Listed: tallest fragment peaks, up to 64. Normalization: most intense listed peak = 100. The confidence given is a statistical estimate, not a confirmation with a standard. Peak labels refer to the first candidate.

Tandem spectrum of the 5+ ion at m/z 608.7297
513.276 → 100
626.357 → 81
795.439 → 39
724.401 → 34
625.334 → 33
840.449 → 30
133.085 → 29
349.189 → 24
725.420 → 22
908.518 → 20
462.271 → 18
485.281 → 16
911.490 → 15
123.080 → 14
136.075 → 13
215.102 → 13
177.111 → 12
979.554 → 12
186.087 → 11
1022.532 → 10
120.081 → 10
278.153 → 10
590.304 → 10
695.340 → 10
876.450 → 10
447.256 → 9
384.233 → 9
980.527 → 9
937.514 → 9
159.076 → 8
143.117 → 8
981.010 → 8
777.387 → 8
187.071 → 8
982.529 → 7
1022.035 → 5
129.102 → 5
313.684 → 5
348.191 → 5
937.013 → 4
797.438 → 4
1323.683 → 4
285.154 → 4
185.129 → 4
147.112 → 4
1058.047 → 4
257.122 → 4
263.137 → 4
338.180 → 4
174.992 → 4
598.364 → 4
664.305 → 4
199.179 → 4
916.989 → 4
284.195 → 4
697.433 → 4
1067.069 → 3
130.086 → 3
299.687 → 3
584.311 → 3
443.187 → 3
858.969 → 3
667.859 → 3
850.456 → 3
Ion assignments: 147.112: y1 +K, 278.153: y2 +M, 349.189: y3 +A, 462.271: y4 +I, 625.334: y5 +Y, 724.401: y6 +V, 795.439: y7 +A, 908.518: y8 +L, 979.554: y9 +A, 1323.683: y12 +DQT, 937.013: y17++, 384.233: b3 +RLN, 513.276: b4 +E, 626.357: b5 +I, 313.684: b5++, 725.420: b6 +V, 840.449: b7 +D, 911.490: b8 +A, 982.529: b9 +A, 584.311: b11++ +NA, 858.969: b16++, 129.102: y1-H2O, 130.086: y1-NH3, 850.456: b16-NH3++, 1022.035: b19-H2O++, 1022.532: b19-NH3++, 1058.047: b20-NH3++, 485.281: a4, 598.364: a5, 697.433: a6, 159.076: int(DA-CO), 185.129: int(AL), 186.087: int(AN), 187.071: int(DA), 215.102: int(VD), 257.122: int(AAN), 263.137: int(VY), 284.195: int(AVI), 285.154: int(NAV), 338.180: int(ISH), 348.191: int(YIA), 447.256: int(LAVY), 136.075: imm Y, 937.514: y17++ isotope
First choice: RLNEIVDAANAVISHIDQTALAVYIAMK (almost certain)
PTMs: none; Precursor error: -3.3 ppm; Explained intensity: 80%; Bond coverage: 18 of 27; Taxon: Homo sapiens; Neutral mass: 3038.612 Da; Residues whose order the peaks leave open: R1-N3, N10-A11, V12-I16, D17-T19

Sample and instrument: The sample under study is from Homo sapiens. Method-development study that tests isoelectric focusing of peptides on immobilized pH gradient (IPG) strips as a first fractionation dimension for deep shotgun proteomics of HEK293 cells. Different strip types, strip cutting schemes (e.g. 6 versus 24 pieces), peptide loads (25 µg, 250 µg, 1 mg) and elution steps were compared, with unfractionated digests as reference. Protease: trypsin. The peptide ions were fragmented by HCD.